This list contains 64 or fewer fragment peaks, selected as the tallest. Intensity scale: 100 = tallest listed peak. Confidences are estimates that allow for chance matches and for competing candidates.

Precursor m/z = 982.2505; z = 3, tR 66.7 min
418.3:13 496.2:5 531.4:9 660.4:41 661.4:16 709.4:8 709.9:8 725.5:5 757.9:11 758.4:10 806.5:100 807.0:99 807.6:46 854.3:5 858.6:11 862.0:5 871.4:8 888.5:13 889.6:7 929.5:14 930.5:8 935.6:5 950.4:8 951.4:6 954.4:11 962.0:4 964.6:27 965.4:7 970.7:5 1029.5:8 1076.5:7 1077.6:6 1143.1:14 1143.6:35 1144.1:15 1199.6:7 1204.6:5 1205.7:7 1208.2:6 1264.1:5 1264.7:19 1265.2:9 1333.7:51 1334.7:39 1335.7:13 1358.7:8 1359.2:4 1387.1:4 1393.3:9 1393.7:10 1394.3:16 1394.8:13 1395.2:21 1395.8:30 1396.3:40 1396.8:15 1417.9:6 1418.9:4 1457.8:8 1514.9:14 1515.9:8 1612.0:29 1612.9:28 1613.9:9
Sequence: (+304.21)-ILEPTAFQEPPPK(+304.21)PSRPK(+304.21)
Probability: 0.99
Modifications: a TMTpro tag on the N-terminus, a TMTpro tag on K13 and a TMTpro tag on K18
Calculated monoisotopic mass: 2943.7367 Da
Error: -2.4 ppm
Intensity explained: 50%
Cleavages seen: 11 of 17
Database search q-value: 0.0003
Protein: Protein-tyrosine kinase 2-beta (PTK2B, Q14289)
Species: Homo sapiens
Precursor neutral mass: 2943.730 Da
Explained peaks: {"b1+": 418.3, "b2+": 531.4, "b3+": 660.4, "b3+ M+1": 661.4, "y7++": 709.4, "y8++": 757.9, "y9++": 806.5, "b5+": 858.6, "y10-H2O++": 862.0, "y5+": 888.5, "y5+ M+1": 889.6, "b6+": 929.5, "b6+ M+1": 930.5, "b13++": 1029.5, "b7+": 1076.5, "y15++": 1143.6, "b8+": 1204.6, "y16++": 1208.2, "y17++": 1264.7, "b9+": 1333.7, "b9+ M+1": 1334.7, "y7+": 1417.9, "y7+ M+1": 1418.9, "y8+": 1514.9, "y8+ M+1": 1515.9, "y9+": 1612.0, "y9+ M+1": 1612.9}

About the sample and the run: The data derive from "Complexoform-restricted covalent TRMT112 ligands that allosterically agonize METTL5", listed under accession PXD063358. The sample was obtained from Homo sapiens. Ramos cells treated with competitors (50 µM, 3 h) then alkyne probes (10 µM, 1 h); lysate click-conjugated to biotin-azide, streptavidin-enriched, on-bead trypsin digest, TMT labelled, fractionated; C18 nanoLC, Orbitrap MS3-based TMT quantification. Conditions of this sample: strain: Ramos; material: cells; extract: streptavidin enrichment of probe-labelled proteins (protein-directed ABPP); method: TMT multiplex, MS3, Orbitrap; multiplexed conditions: DMSO or competitors FWG-1A, FWG-1B, FWG-2A, FWG-2B (50 µM, 3 h) followed by alkyne probes FWG-3A, FWG-3B, FWG-4A, FWG-4B (10 µM, 1 h); fraction: 09. For digestion, trypsin was used. Fragmentation was carried out by CID. Fragment tolerance: 0.5 m/z.